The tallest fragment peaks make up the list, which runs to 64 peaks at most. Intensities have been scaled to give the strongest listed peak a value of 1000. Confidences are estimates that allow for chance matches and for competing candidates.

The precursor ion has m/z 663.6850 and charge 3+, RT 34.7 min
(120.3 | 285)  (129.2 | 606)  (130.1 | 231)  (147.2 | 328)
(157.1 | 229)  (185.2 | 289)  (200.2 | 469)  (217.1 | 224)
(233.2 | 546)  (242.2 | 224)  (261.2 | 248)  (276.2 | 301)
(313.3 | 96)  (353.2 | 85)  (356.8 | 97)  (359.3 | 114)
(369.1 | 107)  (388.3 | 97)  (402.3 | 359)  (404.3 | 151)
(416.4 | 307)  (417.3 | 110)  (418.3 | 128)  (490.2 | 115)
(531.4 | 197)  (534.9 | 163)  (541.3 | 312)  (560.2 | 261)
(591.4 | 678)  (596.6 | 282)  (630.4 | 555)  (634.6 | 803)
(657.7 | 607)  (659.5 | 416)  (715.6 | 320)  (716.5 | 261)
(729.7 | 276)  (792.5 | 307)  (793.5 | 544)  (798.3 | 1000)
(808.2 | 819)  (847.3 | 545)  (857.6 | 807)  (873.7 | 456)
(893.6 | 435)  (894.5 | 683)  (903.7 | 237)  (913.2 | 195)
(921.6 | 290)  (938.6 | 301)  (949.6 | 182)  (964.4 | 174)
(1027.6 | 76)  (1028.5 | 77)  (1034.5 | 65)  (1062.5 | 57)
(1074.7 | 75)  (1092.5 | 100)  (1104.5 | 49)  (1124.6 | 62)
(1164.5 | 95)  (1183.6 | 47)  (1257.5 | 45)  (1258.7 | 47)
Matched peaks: 129.2 y1-H2O, 147.2 y1, 242.2 y2-H2O, 276.2 b2, 404.3 b3, 657.7 parent-H2O 3+, 793.5 y13 2+, 847.3 y7, 857.6 y14 2+, 921.6 y15 2+, 1124.6 b9-H2O
Putative peptide: FQQLQLQQQEKESNLK
Confidence in the match: 90%
Competing matches: none
PTMs: none
Formula: C86H141N25O29
Monoisotopic mass: 1988.0327 Da
Intensity explained: 24%
Cleavages seen: 5 of 15
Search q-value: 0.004
Protein match: Microtubule-actin cross-linking factor 1, isoforms 1/2/3/4 (Macf1, Q9QXZ0)
Species: Mus musculus
Observed mass: 1988.033 Da
Order taken from the database: L4-Q9, E10-L15

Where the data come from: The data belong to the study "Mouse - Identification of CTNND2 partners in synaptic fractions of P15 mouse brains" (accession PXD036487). The sample was sourced from Mus musculus. The study seeks binding partners of the synaptic protein CTNND2 (delta-catenin) in developing synapses. Synaptic membrane fractions from postnatal day 15 mouse brains were immunoprecipitated with an anti-CTNND2 antibody or control rabbit IgG, and the bound proteins were identified by LC-MS/MS. Experimental condition: strain: Swiss; material: brain synaptic membrane fraction; time: postnatal day 15. Digestion: trypsin. Instrument: Orbitrap Fusion; fragmentation: HCD. Fragment masses are of low resolution, good to about 0.5 m/z.